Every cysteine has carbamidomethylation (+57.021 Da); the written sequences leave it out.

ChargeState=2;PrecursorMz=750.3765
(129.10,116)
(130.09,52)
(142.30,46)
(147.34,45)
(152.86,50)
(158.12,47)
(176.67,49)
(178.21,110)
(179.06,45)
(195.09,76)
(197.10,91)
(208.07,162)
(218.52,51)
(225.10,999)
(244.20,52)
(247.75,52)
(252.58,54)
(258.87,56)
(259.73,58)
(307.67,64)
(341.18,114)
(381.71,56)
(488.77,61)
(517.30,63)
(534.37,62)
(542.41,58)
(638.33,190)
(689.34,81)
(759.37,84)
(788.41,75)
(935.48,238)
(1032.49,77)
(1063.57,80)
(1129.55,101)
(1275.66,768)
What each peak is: 517.30 y5 | 689.34 y7 +GD | 788.41 y8 +V | 935.48 y9 +F | 1063.57 y10 +K | 1275.66 y12 +PD | 638.33 y12^2 | 225.10 b2 +SH | 129.10 y1-H2O | 130.09 y1-NH3 | 197.10 a2 | 341.18 internal PDK
Matches:
- SHPDKFVGDEAGLK - 90%
Molecular formula: C66H102N18O22
Calculated monoisotopic mass: 1498.7416 Da
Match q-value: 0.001
Protein: Heat shock protein DnaJ domain protein (Fjoh_4342, A5FBR5)
Order not fixed by the main ion series: S1-H2, P3-D4, G8-D9, E10-K14

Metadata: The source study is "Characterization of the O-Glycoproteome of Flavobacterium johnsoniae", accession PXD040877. Origin (species): Flavobacterium johnsoniae UW101. The sample: strain: UW101; extract: SDS-PAGE gel bands, trypsin digest. For digestion, trypsin was used. The experiment used Orbitrap Fusion Lumos as its mass spectrometer.